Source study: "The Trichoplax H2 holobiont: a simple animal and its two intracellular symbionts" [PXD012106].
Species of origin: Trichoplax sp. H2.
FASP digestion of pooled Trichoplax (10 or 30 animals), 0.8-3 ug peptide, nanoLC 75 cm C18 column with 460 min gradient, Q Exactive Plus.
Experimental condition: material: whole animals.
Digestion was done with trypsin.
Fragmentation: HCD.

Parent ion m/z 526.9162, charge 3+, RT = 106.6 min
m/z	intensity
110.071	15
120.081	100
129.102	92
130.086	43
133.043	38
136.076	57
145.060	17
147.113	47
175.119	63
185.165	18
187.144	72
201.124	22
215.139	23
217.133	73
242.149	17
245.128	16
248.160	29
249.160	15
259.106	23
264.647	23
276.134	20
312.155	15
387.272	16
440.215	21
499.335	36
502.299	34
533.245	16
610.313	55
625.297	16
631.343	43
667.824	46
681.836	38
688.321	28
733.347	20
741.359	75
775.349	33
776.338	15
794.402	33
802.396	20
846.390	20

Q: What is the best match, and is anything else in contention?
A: ESIQFQASC[Carbamidomethyl]PQQR
Estimated confidence: 99%

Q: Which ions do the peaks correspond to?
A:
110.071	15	n/a
120.081	100	immonium F
129.102	92	n/a
130.086	43	n/a
133.043	38	immonium C(cam)
136.076	57	n/a
145.060	17	n/a
147.113	47	n/a
175.119	63	y1
185.165	18	n/a
187.144	72	n/a
201.124	22	n/a
215.139	23	n/a
217.133	73	n/a
242.149	17	n/a
245.128	16	n/a
248.160	29	n/a
249.160	15	n/a
259.106	23	n/a
264.647	23	y4^2
276.134	20	n/a
312.155	15	b3-H2O
387.272	16	n/a
440.215	21	b4-H2O
499.335	36	n/a
502.299	34	n/a
533.245	16	n/a
610.313	55	n/a
625.297	16	y10^2
631.343	43	n/a
667.824	46	n/a
681.836	38	y11^2
688.321	28	y5
733.347	20	b6
741.359	75	n/a
775.349	33	y6
776.338	15	n/a
794.402	33	n/a
802.396	20	n/a
846.390	20	y7